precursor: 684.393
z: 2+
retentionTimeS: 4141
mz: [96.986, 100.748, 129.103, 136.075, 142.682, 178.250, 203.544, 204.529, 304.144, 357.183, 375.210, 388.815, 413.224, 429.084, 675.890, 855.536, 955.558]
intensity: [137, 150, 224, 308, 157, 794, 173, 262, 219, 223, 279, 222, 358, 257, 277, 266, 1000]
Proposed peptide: KFHPESQLLLR (tentative, 60%)
Ions assigned: 413.224 = b3; 675.890 = p-17^2; 955.558 = y8

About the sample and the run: The sample: organism: Saccharomyces cerevisiae. Proteins were digested with trypsin. MS2 fragmentation method: HCD.